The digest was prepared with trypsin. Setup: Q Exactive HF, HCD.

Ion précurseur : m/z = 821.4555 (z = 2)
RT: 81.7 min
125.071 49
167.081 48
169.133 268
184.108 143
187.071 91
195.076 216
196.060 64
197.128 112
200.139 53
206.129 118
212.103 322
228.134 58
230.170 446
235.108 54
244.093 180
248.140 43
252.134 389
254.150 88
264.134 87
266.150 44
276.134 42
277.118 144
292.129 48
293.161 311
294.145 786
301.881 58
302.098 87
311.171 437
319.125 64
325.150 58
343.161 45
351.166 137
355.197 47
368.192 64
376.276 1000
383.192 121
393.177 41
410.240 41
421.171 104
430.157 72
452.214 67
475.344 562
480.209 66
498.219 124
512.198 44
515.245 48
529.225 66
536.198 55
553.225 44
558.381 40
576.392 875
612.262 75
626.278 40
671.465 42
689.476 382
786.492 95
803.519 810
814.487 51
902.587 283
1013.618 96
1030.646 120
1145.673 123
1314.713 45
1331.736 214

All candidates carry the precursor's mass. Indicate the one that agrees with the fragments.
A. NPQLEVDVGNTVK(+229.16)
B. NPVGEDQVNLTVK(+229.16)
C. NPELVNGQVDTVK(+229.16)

B fits best. The b and y ions that match come to 4 for A, 13 for B and 4 for C.

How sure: 99%
Peak labels: 169.13 = int PV-28; 184.11 = a2; 187.07 = int GE; 195.08 = b2-17; 197.13 = int PV; 200.14 = int QV-28; 212.10 = b2; 228.13 = int QV; 230.17 = intact tag; 244.09 = int DQ; 254.15 = int PVG; 293.16 = b3-18; 294.15 = b3-17; 302.10 = int GED; 311.17 = b3; 343.16 = int DQV; 351.17 = b4-17; 368.19 = b4; 376.28 = y1; 383.19 = int PVGE; 430.16 = int GEDQ; 475.34 = y2; 480.21 = b5-17; 498.22 = int PVGED; 558.38 = y3-18; 576.39 = y3; 612.26 = b6; 626.28 = int PVGEDQ; 671.47 = y4-18; 689.48 = y4; 786.49 = y5-17; 803.52 = y5; 902.59 = y6; 1013.62 = y7-17; 1030.65 = y7; 1145.67 = y8; 1314.71 = y10-17; 1331.74 = y10